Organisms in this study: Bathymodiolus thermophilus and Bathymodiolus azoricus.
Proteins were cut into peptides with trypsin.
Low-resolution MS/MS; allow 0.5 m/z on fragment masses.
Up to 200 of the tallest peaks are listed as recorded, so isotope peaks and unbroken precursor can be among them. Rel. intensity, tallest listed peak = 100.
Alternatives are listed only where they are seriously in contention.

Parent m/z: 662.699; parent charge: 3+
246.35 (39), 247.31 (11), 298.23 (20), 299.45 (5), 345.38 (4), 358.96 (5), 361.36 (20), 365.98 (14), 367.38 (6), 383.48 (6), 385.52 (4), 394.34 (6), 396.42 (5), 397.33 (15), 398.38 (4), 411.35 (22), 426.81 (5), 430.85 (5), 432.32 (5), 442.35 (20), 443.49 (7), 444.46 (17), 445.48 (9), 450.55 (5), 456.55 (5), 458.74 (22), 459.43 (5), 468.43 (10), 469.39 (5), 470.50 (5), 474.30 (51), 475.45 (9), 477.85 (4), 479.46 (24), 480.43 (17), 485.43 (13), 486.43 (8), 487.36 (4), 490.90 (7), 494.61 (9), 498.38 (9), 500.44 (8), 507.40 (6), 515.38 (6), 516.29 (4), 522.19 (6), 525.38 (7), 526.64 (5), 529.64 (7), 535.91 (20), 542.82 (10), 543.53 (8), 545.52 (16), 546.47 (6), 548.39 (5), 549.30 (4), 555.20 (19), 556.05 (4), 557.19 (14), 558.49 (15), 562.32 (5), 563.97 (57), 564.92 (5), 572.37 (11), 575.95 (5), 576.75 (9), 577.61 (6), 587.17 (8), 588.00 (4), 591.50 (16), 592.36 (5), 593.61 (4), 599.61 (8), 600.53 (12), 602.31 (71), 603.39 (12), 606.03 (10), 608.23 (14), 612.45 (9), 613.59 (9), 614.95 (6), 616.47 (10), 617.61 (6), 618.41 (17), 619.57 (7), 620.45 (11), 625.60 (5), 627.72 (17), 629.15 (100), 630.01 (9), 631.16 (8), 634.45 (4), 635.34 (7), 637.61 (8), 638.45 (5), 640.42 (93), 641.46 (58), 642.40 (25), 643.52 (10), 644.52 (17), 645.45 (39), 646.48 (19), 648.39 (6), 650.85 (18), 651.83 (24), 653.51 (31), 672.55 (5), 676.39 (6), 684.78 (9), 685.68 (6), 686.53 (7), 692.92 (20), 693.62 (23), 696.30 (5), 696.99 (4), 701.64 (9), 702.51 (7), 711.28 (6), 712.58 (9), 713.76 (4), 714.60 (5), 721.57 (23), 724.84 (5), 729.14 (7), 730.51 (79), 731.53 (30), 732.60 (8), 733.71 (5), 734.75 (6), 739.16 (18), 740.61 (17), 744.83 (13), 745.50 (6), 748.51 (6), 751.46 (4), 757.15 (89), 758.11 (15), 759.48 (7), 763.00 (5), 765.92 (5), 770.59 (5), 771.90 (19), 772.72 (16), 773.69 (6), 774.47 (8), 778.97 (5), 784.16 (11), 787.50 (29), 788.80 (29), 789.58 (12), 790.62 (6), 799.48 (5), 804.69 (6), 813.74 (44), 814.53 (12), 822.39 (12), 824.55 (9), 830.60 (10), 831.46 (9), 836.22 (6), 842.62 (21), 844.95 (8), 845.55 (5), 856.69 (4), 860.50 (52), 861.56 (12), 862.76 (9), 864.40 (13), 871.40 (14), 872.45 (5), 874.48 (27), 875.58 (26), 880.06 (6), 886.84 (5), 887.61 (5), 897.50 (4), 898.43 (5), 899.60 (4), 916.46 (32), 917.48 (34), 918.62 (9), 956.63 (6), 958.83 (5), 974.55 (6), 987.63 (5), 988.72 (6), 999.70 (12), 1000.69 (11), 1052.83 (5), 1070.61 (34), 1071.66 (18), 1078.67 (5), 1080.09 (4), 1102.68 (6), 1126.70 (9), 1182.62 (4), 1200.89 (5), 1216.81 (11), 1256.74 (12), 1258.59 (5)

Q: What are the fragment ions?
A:
b11 2+ 629.15
b15 2+ 757.15
y8 730.51
y6 602.31
y11 2+ 563.97
b8 860.50
y4 474.30
b16 2+ 813.74
b6 645.45
y2 246.35
b10 1070.61
y9 916.46
y8 iso1 731.53
b9 2+ 479.46
b14 2+ 721.57
b4 411.35
y9 2+ 458.74
b10 2+ 535.91
b13 2+ 692.92
b3 298.23
b6 iso1 646.48
b10 iso1 1071.66
y14 2+ 744.83
b8 iso1 861.56
b11 1256.74
y6 iso1 603.39
y11 1126.70
y4 iso1 475.45
b5 498.38

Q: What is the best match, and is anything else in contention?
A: IALLSFSQPLWAGGAIDAR - confident, 99%

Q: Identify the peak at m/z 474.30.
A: m/z 474.30 corresponds to y4, i.e. the last 4 residues (IDAR), charge 1+.

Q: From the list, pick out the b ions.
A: b3, b4, b5, b6, b8, b9, b10, b11, b13, b14, b15 and b16.

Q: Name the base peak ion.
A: Assignment for m/z 629.15: b11 2+, i.e. the first 11 residues (IALLSFSQPLW), charge 2+.